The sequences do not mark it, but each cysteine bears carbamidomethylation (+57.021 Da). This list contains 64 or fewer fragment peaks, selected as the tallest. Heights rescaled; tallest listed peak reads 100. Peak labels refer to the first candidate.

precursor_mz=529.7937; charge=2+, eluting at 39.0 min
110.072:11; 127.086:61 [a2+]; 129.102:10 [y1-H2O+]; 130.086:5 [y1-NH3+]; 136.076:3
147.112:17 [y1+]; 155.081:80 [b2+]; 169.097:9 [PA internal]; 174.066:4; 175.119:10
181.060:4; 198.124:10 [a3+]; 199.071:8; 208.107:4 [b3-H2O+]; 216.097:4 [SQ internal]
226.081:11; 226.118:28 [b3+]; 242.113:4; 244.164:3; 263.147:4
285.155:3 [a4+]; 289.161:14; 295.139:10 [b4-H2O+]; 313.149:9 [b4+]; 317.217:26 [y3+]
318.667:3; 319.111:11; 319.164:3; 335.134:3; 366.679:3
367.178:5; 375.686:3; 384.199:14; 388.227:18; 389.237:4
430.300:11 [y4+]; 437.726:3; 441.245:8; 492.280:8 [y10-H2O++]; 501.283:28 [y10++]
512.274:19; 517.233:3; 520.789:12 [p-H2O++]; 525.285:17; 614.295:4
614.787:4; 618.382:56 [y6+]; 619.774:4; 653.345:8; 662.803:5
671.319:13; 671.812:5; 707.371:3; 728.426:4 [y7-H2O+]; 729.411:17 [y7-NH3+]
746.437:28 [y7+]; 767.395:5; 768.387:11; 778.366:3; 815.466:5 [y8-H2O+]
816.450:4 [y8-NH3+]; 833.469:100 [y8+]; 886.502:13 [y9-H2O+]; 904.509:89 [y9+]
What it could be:
1) GPASQSTLGLK, confident
Modifications: none
Elemental formula: C45H79N13O16
Theoretical neutral mass: 1057.5768 Da
Cleavages seen: 8 of 10

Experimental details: The sample is from Homo sapiens. Acquired with HCD fragmentation.